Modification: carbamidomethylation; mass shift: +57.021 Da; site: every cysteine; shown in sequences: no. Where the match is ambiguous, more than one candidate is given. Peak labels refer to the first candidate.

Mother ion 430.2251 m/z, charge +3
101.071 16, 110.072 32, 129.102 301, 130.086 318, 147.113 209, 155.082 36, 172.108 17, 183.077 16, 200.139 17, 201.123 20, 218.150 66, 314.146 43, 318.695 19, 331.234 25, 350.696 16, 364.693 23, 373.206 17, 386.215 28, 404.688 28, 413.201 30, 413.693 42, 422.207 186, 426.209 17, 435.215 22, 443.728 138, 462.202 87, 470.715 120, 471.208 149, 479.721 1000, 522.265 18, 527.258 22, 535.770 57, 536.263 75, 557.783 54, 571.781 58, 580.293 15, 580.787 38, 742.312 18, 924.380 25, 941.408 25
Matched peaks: 147.113 y1, 218.150 y2, 331.234 y3, 364.693 b6++, 422.207 b7++, 479.721 b8++, 536.263 b9++, 571.781 b10++, 129.102 y1-H2O, 130.086 y1-NH3, 200.139 y2-H2O, 201.123 y2-NH3, 183.077 b2-NH3, 426.209 b4-NH3, 413.201 b7-H2O++, 413.693 b7-NH3++, 941.408 b8-NH3, 470.715 b8-H2O++, 471.208 b8-NH3++, 527.258 b9-H2O++, 101.071 a1, 172.108 a2
Peptide candidates:
* QASRREDDIAK | 0.99
Modifications: none; Monoisotopic mass: 1287.6531 Da; Error: +0.3 ppm; Backbone bonds with an ion: 5 of 10; Stretches of unproven order: Q1-E6

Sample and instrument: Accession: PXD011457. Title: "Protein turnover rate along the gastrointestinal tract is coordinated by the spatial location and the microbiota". The sample material stems from Mus musculus. Conditions of this sample: treatment: germ-free. The peptides result from digestion with trypsin. Peptide fragmentation: HCD.